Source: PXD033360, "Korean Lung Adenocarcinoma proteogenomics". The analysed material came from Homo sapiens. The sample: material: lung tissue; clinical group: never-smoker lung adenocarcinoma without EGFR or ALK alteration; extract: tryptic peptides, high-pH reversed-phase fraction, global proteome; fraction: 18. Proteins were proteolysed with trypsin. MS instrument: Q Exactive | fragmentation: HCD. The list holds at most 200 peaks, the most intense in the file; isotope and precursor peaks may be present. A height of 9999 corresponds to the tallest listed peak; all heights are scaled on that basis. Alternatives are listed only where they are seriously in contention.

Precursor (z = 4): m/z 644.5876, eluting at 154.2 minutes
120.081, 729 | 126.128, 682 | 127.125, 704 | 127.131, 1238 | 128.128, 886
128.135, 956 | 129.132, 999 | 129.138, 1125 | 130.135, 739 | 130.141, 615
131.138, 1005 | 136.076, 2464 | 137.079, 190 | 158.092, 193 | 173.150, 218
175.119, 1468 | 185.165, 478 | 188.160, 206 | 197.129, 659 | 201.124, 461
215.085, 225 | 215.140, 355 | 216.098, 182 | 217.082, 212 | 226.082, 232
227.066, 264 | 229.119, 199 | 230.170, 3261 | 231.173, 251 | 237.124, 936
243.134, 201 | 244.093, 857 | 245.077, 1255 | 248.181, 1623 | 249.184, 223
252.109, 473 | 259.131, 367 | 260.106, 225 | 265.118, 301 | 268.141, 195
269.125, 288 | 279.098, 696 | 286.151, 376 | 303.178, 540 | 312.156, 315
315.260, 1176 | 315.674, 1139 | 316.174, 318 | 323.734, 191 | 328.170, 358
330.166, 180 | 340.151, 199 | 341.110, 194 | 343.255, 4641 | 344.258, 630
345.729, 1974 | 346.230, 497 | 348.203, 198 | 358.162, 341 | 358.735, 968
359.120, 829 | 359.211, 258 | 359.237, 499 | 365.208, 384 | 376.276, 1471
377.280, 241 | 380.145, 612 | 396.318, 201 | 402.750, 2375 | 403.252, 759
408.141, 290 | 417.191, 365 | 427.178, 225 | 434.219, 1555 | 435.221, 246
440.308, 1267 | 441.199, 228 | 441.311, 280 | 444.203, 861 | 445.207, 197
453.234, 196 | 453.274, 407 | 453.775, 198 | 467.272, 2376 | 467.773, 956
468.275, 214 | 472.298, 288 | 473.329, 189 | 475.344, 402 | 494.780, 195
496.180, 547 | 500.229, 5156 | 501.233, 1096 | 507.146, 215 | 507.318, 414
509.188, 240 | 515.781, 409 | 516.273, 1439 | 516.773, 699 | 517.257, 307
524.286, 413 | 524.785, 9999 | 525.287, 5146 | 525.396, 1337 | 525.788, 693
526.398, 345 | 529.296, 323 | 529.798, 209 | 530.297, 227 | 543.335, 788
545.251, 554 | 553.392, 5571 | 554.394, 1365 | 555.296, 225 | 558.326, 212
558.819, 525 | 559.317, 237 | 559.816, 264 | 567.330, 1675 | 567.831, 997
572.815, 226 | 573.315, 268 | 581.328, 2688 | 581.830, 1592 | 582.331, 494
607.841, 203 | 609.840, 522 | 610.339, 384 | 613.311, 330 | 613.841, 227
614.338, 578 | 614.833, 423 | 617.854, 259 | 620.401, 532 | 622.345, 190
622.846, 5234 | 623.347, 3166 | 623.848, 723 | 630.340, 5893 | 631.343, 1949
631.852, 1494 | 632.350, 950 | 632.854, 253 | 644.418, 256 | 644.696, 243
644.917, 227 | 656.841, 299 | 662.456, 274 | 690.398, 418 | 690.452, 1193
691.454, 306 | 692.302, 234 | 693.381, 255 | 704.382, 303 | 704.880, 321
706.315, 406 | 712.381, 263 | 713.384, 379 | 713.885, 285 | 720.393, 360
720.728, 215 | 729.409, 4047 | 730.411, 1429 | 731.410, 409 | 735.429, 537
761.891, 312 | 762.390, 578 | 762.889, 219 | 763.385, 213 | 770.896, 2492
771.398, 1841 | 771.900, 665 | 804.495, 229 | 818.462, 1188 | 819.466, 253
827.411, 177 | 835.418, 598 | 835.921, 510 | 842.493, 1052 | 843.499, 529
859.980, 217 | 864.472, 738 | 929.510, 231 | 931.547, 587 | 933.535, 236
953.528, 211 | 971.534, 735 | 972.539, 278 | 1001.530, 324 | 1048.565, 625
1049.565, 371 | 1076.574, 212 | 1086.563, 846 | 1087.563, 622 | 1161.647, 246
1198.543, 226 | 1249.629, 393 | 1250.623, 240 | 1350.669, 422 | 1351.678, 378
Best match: [+229.1629]-IPIHNEDITYDELVLM[+15.9949]MQR
Conf.: 90%
Not ruled out: none in contention
Formula: C110[13C]4H184N27[15N]O35S2; Theoretical neutral mass: 2574.3025 Da; Precursor error: +7.3 ppm; Explained intensity: 75%; From protein: Protein TFG (TFG, Q92734); Position in protein: 24-42; Organism: Homo sapiens; Precursor neutral mass: 2574.321 Da; Residues whose order the peaks leave open: T9-Y10, L13-M16
Fragment assignments: 175.12 y1+ | 303.18 y2+ | 434.22 y3+ | 343.26 b1+ | 440.31 b2+ | 553.39 b3+ | 690.45 b4+ | 345.73 b4++ | 804.50 b5+ | 402.75 b5++ | 933.54 b6+ | 467.27 b6++ | 1048.57 b7+ | 524.79 b7++ | 1161.65 b8+ | 581.33 b8++ | 713.38 b10++ | 770.90 b11++ | 835.42 b12++ | 158.09 y1-NH3+ | 286.15 y2-NH3+ | 417.19 y3-NH3+ | 517.26 y4-CH4SO+ | 630.34 y5-CH4SO+ | 729.41 y6-CH4SO+ | 842.49 y7-CH4SO+ | 971.53 y8-CH4SO+ | 1086.56 y9-CH4SO+ | 1249.63 y10-CH4SO+ | 1350.67 y11-CH4SO+ | 515.78 b7-H2O++ | 516.27 b7-NH3++ | 572.82 b8-NH3++ | 622.85 b9-H2O++ | 704.38 b10-H2O++ | 761.89 b11-H2O++ | 762.39 b11-NH3++ | 315.26 a1+ | 525.40 a3+ | 662.46 a4+ | 197.13 internal IT-H2O | 201.12 internal DI-CO | 215.14 internal IT | 216.10 internal NE-CO | 217.08 internal ED-CO | 226.08 internal NE-H2O | 227.07 internal ED-H2O | 229.12 internal DI | 237.12 internal TY-CO | 243.13 internal EL | 244.09 internal NE | 245.08 internal ED | 252.11 internal HN | 260.11 internal MQ | 265.12 internal TY | 279.10 internal YD | 312.16 internal DIT-H2O | 330.17 internal DIT | 340.15 internal EDI-H2O | 341.11 internal NED-H2O | 348.20 internal PIH | 358.16 internal EDI | 359.12 internal NED | 380.15 internal TYD | 408.14 internal YDE | 496.18 internal HNED | 509.19 internal TYDE | 706.32 internal PIHNED | 136.08 imm(Y) | 230.17 whole tag | 126.13 tag reporter | 127.13 tag reporter | 127.13 tag reporter | 128.13 tag reporter | 128.14 tag reporter | 129.13 tag reporter | 129.14 tag reporter | 130.14 tag reporter | 130.14 tag reporter | 131.14 tag reporter | 137.08 imm(Y) M+1 | 231.17 whole tag M+1 | 344.26 b1+ M+1 | 346.23 b4++ M+1 | 403.25 b5++ M+1 | 435.22 y3+ M+1 | 441.31 b2+ M+1 | 467.77 b6++ M+1 | 468.28 b6++ M+2 | 516.77 b7-NH3++ M+1 | 525.29 b7++ M+1 | 525.79 b7++ M+2 | 526.40 a3+ M+1 | 554.39 b3+ M+1 | 573.32 b8-NH3++ M+1 | 581.83 b8++ M+1 | 582.33 b8++ M+2 | 623.35 b9-H2O++ M+1 | 623.85 b9-H2O++ M+2 | 631.34 y5-CH4SO+ M+1 | 632.35 y5-CH4SO+ M+2 | 691.45 b4+ M+1 | 704.88 b10-H2O++ M+1 | 713.89 b10++ M+1 | 730.41 y6-CH4SO+ M+1 | 731.41 y6-CH4SO+ M+2 | 762.89 b11-NH3++ M+1 | 763.39 b11-NH3++ M+2 | 771.40 b11++ M+1 | 771.90 b11++ M+2 | 835.92 b12++ M+1 | 843.50 y7-CH4SO+ M+1 | 972.54 y8-CH4SO+ M+1 | 1049.57 b7+ M+1 | 1087.56 y9-CH4SO+ M+1 | 1250.62 y10-CH4SO+ M+1 | 1351.68 y11-CH4SO+ M+1